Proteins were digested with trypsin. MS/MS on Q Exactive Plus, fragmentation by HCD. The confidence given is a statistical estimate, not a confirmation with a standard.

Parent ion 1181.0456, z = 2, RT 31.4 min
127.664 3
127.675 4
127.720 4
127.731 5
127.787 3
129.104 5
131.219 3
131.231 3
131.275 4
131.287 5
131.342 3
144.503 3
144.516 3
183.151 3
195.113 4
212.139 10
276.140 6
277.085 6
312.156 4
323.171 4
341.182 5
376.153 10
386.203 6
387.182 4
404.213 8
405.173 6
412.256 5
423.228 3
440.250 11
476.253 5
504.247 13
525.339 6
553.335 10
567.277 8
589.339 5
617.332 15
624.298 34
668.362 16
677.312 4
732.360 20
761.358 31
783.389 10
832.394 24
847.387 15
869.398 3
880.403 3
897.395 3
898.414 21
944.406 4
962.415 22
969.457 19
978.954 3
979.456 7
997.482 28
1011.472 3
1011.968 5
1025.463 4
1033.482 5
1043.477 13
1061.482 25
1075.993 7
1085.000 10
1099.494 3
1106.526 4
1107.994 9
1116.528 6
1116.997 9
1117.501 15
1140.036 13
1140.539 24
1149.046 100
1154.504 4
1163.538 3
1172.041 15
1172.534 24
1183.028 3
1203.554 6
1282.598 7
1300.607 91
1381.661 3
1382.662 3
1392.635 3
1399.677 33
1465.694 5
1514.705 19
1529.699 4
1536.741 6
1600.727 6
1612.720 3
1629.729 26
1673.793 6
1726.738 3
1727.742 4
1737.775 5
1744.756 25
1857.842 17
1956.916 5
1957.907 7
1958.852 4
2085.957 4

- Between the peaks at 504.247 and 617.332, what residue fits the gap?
  The step is 113.085; leucine or isoleucine (L/I) has residue mass 113.084 and matches it.

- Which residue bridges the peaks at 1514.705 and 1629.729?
  The gap is 115.024, which matches aspartate (D), residue mass 115.027.

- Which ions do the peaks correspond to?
  y3: 404.213
y4: 567.277
y5: 624.298
y6: 761.358
y7: 832.394
y8: 969.457
y9: 1116.528
y10: 1203.554
y11: 1300.607
y12: 1399.677
y13: 1514.705
y14: 1629.729
y15: 1744.756
y16: 1857.842
y17: 1956.916
y17 2+: 978.954
y19 2+: 1116.997
b2: 276.140
b4: 504.247
b5: 617.332
b6: 732.360
b7: 847.387
b8: 962.415
b9: 1061.482
b12: 1392.635
b13: 1529.699
b14: 1600.727
b15: 1737.775
b15 2+: 869.398
b18 2+: 1043.477
b19 2+: 1107.994
y1-H2O: 129.104
y3-H2O: 386.203
y9-NH3: 1099.494
y11-H2O: 1282.598
y12-H2O: 1381.661
y12-NH3: 1382.662
y15-H2O: 1726.738
y15-NH3: 1727.742
y19-CH4SO 2+: 1085.000
b2-CH4SO: 212.139
b3-CH4SO: 341.182
b4-CH4SO: 440.250
b5-CH4SO: 553.335
b6-CH4SO: 668.362
b7-CH4SO: 783.389
b8-CH4SO: 898.414
b8-H2O: 944.406
b9-CH4SO: 997.482
b13-CH4SO: 1465.694
b14-CH4SO: 1536.741
b15-CH4SO: 1673.793
a4: 476.253
a5: 589.339
a9: 1033.482
precursor-CH4SO 2+: 1149.046
precursor-H2O 2+: 1172.041
precursor-NH3 2+: 1172.534
int(M[+15.9949]E): 277.085
int(DVP): 312.156
int(M[+15.9949]EV): 376.153
int(PSFHAH): 677.312
y17 2+ iso1: 979.456
y19 2+ iso1: 1117.501
y17 iso1: 1957.907

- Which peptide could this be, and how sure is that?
  1. KM[+15.9949]EVIDDDVPSFHAHGYQEK (0.99)

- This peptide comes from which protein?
  Beta-crystallin B2 (CRYBB2, P02522), residues 121 to 140.

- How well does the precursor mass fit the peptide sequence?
  The deviation from the calculated m/z of 1181.0444 is +1.0 ppm.

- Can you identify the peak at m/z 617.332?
  m/z 617.332 is identified as b5, representing the first 5 residues (KMEVI), charge 1+.

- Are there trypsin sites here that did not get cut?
  1 in total, after K1.